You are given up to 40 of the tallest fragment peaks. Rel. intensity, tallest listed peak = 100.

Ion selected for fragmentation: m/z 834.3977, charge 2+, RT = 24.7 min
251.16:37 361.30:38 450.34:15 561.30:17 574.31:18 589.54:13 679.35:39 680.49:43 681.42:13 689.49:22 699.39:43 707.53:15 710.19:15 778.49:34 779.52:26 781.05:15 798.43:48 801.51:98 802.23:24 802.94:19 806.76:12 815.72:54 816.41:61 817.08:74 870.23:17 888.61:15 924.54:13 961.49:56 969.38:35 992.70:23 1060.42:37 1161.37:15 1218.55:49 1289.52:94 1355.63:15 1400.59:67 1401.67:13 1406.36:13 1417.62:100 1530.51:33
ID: HLQAGTVYVNC[Carbamidomethyl]YDK
Chance of being right: 99%
Modifications: carbamidomethylation on C11 | Chemical formula: C73H110N20O23S | Monoisotopic mass: 1666.7773 Da | Share of listed intensity explained: 47% | Bond coverage: 9 of 13 | Residues the ladder does not order: N10-K14
Peaks accounted for: 699.39 is y5, 798.43 is y6, 961.49 is y7, 1060.42 is y8, 1161.37 is y9, 1218.55 is y10, 1289.52 is y11, 1417.62 is y12, 1530.51 is y13, 251.16 is b2, 450.34 is b4, 707.53 is b7, 870.23 is b8, 969.38 is b9, 361.30 is b3-H2O, 689.49 is b7-H2O

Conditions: Sample details: organism: Thraustochytrium sp; strain: ATCC 26185; material: cells; treatment: NaCl 0 g/L. Peptides were generated by digestion with trypsin. Fragmentation mode: CID. The fragment scans are low resolution (about ±0.5 m/z).